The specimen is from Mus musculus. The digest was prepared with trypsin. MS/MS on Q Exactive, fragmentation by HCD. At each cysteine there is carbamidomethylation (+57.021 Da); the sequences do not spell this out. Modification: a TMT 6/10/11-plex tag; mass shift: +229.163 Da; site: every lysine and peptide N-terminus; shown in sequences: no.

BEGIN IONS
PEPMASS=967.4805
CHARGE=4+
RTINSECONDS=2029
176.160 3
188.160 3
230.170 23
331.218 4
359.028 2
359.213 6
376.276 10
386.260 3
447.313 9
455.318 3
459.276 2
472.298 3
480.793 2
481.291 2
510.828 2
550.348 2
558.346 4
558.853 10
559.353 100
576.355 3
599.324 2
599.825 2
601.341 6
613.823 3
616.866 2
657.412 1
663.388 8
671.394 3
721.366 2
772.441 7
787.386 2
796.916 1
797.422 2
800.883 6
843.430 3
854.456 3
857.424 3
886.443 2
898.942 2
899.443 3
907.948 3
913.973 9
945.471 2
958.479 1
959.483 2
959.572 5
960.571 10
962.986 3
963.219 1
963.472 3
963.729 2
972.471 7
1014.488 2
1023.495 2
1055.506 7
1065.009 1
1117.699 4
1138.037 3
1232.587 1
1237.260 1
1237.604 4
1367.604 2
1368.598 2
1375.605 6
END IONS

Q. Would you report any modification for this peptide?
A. No reportable modification.

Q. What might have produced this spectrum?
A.
* ELENRPQENTCITETTEACEDPKSEAK, probability 99%

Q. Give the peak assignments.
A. y1 376.276 | y2 447.313 | y3 576.355 | y4 663.388 | y5^2 510.828 | y6 1117.699 | y6^2 559.353 | y7^2 616.866 | y10^2 796.916 | b1 359.213 | b2 472.298 | b3 601.341 | b11^2 800.883 | b12^2 857.424 | b13^2 907.948 | b14^2 972.471 | b17^2 1138.037 | b21^2 1375.605 | y3-H2O 558.346 | y6-H2O^2 550.348 | b5-NH3 854.456 | b13-H2O^2 898.942 | b13-NH3^2 899.443 | b14-H2O^2 963.472 | b15-NH3^2 1014.488 | b16-NH3^2 1065.009 | a1 331.218 | parent-H2O^4 962.986 | parent-NH3^4 963.219 | PK internal 455.318 | PKSE internal 671.394 | whole tag 230.170

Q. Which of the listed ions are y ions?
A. y1, y2, y3, y4, y5, y6, y7 and y10.

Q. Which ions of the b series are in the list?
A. b1, b2, b3, b11, b12, b13, b14, b17 and b21.

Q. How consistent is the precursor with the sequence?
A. Calculated m/z 967.4802 implies an error of +0.3 ppm.

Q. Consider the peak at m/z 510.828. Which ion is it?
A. The peak at m/z 510.828 is y5^2: the last 5 residues (KSEAK), charge 2+.